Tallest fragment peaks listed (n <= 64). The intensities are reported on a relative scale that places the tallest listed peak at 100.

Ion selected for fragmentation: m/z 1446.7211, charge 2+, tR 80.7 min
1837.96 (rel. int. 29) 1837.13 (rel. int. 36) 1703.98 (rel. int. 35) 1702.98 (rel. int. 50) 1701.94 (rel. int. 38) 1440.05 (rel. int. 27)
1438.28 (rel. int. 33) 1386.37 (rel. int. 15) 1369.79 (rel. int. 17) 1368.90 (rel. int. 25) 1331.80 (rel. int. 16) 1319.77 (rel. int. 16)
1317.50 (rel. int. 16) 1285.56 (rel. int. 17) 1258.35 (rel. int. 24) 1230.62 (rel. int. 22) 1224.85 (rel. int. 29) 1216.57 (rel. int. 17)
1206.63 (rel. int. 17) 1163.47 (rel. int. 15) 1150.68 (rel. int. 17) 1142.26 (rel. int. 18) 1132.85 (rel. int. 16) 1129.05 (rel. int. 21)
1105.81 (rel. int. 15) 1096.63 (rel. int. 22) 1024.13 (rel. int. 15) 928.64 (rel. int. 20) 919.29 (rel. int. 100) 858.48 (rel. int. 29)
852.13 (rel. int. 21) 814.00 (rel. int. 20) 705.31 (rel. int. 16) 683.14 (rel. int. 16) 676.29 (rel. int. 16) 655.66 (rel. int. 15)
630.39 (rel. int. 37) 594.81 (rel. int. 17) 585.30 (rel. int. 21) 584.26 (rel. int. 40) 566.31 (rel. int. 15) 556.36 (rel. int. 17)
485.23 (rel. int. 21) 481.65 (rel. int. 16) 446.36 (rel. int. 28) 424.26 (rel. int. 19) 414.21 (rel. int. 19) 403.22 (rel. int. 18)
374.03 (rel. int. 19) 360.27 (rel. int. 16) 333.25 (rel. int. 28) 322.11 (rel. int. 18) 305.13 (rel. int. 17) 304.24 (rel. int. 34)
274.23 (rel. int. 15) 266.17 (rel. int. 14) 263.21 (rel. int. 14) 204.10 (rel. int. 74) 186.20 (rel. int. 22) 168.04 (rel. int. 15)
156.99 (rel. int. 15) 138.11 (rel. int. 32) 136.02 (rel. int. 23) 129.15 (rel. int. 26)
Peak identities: 204.10 = y2, 333.25 = y3, 446.36 = y4, 630.39 = y6, 858.48 = y8, 1368.90 = y13, 1837.13 = y18, 919.29 = y18 2+, 1105.81 = y22 2+, 322.11 = b3, 485.23 = b4, 584.26 = b5, 129.15 = y1-H2O, 186.20 = y2-H2O, 304.24 = b3-H2O, 566.31 = b5-H2O, 1206.63 = b12-H2O, 556.36 = a5, 136.02 = immonium Y, 1369.79 = y13 M+1, 1837.96 = y18 M+1
Top hit: ASYYVVSGNDPANGEPSRAVLDALLEGK, highly likely, 90%
Mods: none | Formula: C126H198N34O44 | Calculated monoisotopic mass: 2891.4301 Da | Mass error: -0.9 ppm | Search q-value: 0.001 | Protein's organism: Mus musculus | Measured neutral mass: 2891.428 Da

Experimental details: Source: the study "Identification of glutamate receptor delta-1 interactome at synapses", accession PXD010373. Sample: Mus musculus. Enzymatic digestion was performed using trypsin. The peptide ions were fragmented by HCD; the mass spectrometer was Orbitrap Fusion Lumos. MS2 resolution: low (0.5 m/z tolerance).